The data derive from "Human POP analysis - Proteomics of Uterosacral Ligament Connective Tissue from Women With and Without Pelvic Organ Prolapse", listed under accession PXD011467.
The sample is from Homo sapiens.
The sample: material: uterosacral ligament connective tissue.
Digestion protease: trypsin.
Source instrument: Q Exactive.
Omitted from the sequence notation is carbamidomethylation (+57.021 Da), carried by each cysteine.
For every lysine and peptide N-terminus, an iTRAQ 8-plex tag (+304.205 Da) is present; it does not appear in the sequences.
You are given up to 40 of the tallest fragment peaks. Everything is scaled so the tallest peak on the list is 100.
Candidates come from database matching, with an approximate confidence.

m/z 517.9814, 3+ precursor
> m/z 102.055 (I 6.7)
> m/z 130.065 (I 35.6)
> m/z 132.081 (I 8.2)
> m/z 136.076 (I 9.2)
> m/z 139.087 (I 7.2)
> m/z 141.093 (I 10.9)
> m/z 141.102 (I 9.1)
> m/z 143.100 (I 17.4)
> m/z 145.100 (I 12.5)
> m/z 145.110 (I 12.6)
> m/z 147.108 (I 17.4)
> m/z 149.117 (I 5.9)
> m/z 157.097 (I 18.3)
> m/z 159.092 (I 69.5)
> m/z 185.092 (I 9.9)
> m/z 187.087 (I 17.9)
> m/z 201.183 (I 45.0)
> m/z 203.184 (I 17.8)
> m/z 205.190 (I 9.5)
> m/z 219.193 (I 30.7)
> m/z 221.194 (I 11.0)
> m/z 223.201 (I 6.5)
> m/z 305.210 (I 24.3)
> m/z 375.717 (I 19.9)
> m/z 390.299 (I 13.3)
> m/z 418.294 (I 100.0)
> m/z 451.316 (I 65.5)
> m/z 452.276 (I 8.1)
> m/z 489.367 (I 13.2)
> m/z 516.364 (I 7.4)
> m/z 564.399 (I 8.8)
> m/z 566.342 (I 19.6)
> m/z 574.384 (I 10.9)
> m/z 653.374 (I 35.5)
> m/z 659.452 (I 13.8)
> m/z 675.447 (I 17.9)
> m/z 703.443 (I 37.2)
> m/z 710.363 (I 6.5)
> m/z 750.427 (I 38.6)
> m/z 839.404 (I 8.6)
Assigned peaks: [(157.097, "internal PS-CO"), (159.092, "imm(W)"), (185.092, "internal PS"), (305.210, "intact tag"), (375.717, "y4++"), (390.299, "a1"), (418.294, "b1"), (451.316, "y1"), (489.367, "a2"), (566.342, "y2"), (653.374, "y3"), (675.447, "a3"), (703.443, "b3"), (750.427, "y4")]
Top candidate: LVWVPSDK - 0.99
Modified residues: only the fixed ones; Precursor mass error: -3.7 ppm; Explained intensity: 58%; Cleavages seen: 6 of 7; From protein: Myosin-9 (MYH9, P35579); Residues: 31-38; Observed mass: 1550.922 Da; Stretches of unproven order: V2-W3